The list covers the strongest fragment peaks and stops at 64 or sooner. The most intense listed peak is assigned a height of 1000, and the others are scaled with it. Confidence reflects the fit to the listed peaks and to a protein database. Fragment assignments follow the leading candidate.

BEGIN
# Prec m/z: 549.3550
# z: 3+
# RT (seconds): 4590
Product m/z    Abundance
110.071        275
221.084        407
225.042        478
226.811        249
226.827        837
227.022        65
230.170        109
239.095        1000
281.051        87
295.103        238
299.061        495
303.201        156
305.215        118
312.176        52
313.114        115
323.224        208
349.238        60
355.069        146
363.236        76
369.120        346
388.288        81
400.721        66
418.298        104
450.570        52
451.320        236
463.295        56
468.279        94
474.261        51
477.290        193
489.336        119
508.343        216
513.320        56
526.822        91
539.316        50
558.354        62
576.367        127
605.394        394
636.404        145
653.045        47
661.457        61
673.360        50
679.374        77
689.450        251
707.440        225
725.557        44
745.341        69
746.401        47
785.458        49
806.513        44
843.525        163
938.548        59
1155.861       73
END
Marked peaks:
303.20	y3 2+
305.22	intact tag
418.30	b1
451.32	y1
489.34	b2
508.34	y2
558.35	b3-H2O
576.37	b3
605.39	y3
661.46	a4
689.45	b4
843.53	b6
Best hit: (tmtpro)-LASLPGVVPGK(tmtpro)
Confidence in the match: near certain, 99%
Formula: C64[13C]14H134N14[15N]4O19 | Monoisotopic mass: 1645.0424 Da | Error: +0.5 ppm | Observed mass: 1645.043 Da | Order taken from the database: P5-G6

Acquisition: Digestion protease: trypsin. The experiment used Orbitrap Fusion Lumos as its mass spectrometer.